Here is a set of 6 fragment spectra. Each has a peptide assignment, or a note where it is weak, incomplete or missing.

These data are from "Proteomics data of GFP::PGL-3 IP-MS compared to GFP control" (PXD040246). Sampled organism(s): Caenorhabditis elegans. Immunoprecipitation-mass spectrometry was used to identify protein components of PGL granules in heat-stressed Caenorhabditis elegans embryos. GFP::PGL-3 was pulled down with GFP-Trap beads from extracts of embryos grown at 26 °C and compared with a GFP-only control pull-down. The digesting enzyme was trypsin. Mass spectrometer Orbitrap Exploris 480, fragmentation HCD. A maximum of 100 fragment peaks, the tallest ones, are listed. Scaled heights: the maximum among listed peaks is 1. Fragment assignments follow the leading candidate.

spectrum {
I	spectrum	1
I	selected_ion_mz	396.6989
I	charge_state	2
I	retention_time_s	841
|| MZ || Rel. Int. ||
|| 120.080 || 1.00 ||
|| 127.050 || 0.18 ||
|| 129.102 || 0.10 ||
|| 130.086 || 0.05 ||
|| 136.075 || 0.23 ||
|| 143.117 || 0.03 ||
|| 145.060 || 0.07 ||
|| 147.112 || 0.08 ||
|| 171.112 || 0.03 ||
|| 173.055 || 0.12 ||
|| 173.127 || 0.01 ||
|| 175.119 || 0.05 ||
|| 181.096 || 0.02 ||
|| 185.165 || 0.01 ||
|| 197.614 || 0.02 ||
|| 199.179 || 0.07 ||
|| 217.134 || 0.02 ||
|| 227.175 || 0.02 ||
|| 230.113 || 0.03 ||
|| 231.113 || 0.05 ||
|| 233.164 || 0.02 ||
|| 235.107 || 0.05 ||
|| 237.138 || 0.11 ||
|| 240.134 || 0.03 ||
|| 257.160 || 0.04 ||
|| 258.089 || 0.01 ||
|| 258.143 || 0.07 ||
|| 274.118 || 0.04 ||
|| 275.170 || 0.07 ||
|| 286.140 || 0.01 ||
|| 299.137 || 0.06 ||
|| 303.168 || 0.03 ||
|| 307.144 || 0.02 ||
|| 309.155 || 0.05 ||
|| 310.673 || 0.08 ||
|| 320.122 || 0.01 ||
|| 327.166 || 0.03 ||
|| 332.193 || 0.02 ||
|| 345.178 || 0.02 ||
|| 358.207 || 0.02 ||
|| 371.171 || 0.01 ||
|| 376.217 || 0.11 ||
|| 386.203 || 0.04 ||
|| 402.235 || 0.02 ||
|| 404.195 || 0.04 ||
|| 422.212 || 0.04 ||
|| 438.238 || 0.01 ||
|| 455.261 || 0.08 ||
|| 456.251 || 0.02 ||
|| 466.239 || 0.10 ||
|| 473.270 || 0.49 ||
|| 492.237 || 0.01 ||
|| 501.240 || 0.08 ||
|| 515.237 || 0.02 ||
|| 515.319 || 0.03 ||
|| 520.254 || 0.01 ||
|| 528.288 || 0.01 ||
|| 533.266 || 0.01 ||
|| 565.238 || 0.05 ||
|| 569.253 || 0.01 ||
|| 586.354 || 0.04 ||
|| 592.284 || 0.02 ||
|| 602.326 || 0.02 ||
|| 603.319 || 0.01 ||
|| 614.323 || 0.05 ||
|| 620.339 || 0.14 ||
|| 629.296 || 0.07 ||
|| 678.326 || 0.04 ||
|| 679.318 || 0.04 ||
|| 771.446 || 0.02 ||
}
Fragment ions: 147.112 [y1 +K] | 275.170 [y2 +Q] | 376.217 [y3 +T] | 473.270 [y4 +P] | 237.138 [y4(2+)] | 620.339 [y5 +F] | 310.673 [y5(2+)] | 173.055 [b2 +GD] | 320.122 [b3 +F] | 129.102 [y1-H2O] | 130.086 [y1-NH3] | 257.160 [y2-H2O] | 258.143 [y2-NH3] | 358.207 [y3-H2O] | 455.261 [y4-H2O] | 602.326 [y5-H2O] | 145.060 [a2] | 230.113 [int(TQ)] | 309.155 [int(PTQ-H2O)] | 327.166 [int(PTQ)] | 120.080 [imm(F)]
Likeliest peptide: GDFPTQK
Match confidence: 0.90
Calculated monoisotopic mass: 791.3814 Da

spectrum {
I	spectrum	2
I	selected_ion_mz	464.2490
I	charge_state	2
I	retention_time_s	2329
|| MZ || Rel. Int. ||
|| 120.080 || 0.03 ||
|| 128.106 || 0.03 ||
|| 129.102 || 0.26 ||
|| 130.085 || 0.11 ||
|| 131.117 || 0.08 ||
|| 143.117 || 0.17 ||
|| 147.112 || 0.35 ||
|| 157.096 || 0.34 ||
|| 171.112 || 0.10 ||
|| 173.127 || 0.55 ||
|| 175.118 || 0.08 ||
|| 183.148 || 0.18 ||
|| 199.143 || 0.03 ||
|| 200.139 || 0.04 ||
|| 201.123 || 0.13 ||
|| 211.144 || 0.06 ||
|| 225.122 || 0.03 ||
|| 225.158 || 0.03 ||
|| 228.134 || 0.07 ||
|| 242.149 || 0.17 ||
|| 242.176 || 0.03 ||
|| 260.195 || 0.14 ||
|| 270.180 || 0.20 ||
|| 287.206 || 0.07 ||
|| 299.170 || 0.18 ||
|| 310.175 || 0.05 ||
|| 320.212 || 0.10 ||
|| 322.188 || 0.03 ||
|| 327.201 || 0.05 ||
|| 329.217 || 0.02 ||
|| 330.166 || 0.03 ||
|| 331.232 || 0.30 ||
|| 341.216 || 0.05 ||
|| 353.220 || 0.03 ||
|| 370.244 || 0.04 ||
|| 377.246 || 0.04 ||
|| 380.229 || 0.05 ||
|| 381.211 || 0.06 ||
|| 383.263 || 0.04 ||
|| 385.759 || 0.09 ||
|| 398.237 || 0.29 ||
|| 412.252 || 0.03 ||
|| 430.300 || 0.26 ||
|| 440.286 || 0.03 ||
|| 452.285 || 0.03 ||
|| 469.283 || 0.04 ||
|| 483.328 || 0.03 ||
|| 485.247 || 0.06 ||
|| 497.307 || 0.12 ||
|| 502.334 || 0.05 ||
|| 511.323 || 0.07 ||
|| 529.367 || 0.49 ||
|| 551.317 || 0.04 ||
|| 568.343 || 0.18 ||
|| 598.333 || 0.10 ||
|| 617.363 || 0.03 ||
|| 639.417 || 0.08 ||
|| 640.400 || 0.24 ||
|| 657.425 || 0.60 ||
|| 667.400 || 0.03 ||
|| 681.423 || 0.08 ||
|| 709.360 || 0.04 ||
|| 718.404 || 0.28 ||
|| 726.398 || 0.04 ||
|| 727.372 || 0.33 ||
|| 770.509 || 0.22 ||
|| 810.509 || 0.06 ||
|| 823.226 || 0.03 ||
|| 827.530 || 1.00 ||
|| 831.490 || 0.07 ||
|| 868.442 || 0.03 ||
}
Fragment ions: 175.118 [y1 +R] | 322.188 [y2 +F] | 485.247 [y3 +Y] | 598.333 [y4 +L] | 727.372 [y5 +E] | 201.123 [b2 +TV] | 330.166 [b3 +E] | 709.360 [y5-H2O] | 173.127 [a2] | 120.080 [imm(F)]
Likeliest peptide: TVELYFR
Match confidence: 0.80
Could also be: something else (prob. 0.20)

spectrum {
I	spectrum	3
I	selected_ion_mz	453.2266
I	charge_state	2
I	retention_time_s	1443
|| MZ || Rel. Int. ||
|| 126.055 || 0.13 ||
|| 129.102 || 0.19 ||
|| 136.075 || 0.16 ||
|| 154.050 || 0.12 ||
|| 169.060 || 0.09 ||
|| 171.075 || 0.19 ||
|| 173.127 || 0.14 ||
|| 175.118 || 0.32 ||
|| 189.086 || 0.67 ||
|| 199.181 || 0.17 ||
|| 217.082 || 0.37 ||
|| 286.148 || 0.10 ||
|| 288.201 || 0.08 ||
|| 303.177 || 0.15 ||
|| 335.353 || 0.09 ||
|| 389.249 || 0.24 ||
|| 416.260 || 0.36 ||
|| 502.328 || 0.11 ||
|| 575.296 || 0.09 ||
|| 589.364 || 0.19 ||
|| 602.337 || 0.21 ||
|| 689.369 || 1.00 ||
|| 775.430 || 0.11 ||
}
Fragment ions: 175.118 [y1 +R] | 303.177 [y2 +Q] | 416.260 [y3 +I] | 602.337 [y4 +W] | 689.369 [y5 +S] | 217.082 [b2 +SE] | 286.148 [y2-NH3] | 189.086 [a2]
Likeliest peptide: SESWIQR
Match confidence: 0.95
Calculated monoisotopic mass: 904.4403 Da
Organism: Caenorhabditis elegans

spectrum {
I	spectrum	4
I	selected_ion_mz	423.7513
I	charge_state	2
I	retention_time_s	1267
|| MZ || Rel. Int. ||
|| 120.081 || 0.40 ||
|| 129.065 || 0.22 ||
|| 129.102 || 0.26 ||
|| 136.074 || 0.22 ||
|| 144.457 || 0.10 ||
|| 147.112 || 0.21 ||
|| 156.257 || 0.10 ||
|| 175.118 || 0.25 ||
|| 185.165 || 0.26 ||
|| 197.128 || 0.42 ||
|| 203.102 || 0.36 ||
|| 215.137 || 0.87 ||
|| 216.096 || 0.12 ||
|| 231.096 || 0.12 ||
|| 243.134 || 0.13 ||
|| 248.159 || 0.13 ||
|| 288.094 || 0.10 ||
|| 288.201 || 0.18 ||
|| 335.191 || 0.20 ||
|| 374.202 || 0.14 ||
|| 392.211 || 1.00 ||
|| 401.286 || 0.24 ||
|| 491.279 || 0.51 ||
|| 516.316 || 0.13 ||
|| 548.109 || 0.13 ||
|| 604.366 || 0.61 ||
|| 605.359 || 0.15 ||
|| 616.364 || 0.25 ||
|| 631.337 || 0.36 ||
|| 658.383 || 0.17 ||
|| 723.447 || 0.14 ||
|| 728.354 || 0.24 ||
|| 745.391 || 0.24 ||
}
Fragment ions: 147.112 [y1 +K] | 248.159 [y2 +T] | 335.191 [y3 +S] | 392.211 [y4 +G] | 491.279 [y5 +V] | 604.366 [y6 +L] | 243.134 [b2 +EI] | 129.102 [y1-H2O] | 374.202 [y4-H2O] | 215.137 [a2]
Likeliest peptide: EILVGSTK
Match confidence: 0.95
Calculated monoisotopic mass: 845.4858 Da
Organism: Caenorhabditis elegans

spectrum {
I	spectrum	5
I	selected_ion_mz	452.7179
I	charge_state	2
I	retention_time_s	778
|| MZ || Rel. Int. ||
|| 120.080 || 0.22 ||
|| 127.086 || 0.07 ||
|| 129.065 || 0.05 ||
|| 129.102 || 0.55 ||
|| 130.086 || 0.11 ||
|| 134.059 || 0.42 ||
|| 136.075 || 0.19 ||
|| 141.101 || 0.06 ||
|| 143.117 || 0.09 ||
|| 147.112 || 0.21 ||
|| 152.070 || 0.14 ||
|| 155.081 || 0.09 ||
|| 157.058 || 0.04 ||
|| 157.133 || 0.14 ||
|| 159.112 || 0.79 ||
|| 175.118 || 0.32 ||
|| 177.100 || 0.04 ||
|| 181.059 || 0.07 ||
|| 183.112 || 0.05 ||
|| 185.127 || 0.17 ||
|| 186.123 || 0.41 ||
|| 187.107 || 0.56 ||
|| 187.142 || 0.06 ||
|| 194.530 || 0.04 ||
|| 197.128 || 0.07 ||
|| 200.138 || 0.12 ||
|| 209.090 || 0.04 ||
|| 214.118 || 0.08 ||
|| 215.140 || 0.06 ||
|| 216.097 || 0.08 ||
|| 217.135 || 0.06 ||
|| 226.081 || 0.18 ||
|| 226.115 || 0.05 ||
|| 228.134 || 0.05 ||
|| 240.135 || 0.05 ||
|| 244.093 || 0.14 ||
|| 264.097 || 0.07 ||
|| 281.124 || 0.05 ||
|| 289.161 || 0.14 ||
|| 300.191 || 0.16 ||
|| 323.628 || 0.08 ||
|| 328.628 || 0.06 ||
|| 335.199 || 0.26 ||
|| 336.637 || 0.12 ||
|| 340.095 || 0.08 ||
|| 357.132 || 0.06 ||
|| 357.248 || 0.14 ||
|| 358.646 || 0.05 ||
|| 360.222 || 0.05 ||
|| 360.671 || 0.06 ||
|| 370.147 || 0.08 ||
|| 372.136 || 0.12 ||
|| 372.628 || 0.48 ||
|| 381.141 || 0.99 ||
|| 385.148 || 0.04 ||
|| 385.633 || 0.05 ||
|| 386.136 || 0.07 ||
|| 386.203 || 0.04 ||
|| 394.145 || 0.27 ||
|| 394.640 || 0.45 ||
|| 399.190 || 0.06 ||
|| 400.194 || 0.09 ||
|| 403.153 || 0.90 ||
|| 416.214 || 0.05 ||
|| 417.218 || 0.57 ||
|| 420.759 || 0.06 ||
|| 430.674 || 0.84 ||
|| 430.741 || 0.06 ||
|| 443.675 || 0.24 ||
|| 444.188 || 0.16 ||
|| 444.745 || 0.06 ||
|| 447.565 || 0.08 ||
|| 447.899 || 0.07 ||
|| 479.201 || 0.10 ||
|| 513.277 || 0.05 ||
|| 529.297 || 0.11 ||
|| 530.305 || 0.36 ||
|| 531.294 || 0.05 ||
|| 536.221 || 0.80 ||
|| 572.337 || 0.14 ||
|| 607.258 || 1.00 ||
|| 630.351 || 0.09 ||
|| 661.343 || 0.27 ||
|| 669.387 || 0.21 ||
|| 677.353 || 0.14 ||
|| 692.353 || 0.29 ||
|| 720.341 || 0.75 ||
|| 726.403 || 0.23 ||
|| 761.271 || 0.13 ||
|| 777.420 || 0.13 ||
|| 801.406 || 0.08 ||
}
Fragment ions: 175.118 [y1 +R] | 289.161 [y2 +N] | 417.218 [y3 +Q] | 530.305 [y4 +I] | 661.343 [y5 +M] | 244.093 [b2 +EN] | 400.194 [y3-NH3] | 513.277 [y4-NH3] | 226.081 [b2-H2O] | 216.097 [a2]
Likeliest peptide: ENMIQNR
Match confidence: 0.85
Could also be: something else (prob. 0.15)
Calculated monoisotopic mass: 903.4233 Da
Organism: Caenorhabditis elegans

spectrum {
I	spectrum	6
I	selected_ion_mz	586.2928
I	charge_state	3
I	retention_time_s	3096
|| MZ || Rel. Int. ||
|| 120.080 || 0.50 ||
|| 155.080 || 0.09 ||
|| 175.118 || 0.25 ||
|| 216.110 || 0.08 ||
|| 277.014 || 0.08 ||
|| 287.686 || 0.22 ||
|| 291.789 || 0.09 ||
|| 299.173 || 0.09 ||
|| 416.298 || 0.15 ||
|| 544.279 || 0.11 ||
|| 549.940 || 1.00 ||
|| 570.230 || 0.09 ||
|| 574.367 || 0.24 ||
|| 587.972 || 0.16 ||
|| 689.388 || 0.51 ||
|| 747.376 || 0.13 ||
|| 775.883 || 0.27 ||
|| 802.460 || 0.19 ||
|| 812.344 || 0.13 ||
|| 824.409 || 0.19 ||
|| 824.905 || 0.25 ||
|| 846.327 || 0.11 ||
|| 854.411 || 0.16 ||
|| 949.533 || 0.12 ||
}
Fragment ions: -
Likeliest peptide: unidentified